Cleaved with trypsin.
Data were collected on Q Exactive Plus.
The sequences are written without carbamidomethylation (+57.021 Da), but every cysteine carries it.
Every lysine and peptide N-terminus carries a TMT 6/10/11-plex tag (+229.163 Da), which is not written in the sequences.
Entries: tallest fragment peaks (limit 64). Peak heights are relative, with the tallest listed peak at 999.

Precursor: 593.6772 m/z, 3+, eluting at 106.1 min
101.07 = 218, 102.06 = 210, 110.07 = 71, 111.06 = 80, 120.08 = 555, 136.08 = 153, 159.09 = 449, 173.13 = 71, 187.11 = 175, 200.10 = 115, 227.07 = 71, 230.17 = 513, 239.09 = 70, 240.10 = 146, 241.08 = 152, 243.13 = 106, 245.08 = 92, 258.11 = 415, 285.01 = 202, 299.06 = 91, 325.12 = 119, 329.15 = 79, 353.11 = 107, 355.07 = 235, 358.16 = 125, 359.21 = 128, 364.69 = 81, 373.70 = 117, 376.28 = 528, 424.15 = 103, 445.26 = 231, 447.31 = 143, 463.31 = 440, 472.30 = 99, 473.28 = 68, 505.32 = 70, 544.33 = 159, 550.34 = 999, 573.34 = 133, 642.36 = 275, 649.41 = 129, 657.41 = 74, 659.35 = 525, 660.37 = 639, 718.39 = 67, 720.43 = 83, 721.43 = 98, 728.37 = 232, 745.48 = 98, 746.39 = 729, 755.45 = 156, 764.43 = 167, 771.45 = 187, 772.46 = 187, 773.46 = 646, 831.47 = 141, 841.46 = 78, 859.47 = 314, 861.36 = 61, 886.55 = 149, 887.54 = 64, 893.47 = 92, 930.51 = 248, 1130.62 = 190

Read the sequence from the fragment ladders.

In neutral form, the 3+ precursor at m/z 593.6772 has a mass of 1778.010 Da.

The y-ion series, read from the C-terminus, with a start of 19.018 (water plus a proton):
y1 376.28: +357.26 = K(+229.16)
y2 463.31: +87.03 = S
y3 550.34: +87.03 = S
y4 649.41: +99.07 = V
y5 764.43: +115.02 = D
y6 893.47: +129.04 = E
Final y -> MH+: 885.55 = an unresolved gap

In the b series, reading runs from the N-terminus and begins at a proton (1.007):
b1 359.21: +358.20 = E with the terminal +229.16
b2 472.30: +113.09 = L/I
b3 573.34: +101.04 = T
b4 660.37: +87.03 = S
b5 773.46: +113.09 = L/I
b6 886.55: +113.09 = L/I
b8 1130.62: +244.07 = possibly D + E, or M(+15.99) + P (order not shown)

Matched to ELTSLLEDVSSK, 1778.008 Da calc. The ladders do not distinguish L from I.

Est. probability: 0.99
Assigned peaks:
y3: 550.34
b5: 773.46
b4: 660.37
y1: 376.28
whole tag: 230.17
y2: 463.31
b4-H2O: 642.36
Imm-E: 102.06
b8: 1130.62
y5: 764.43
b5-H2O: 755.45
b6: 886.55
b3: 573.34
y4: 649.41
b1: 359.21
internal-LED: 358.16
b2: 472.30
y6: 893.47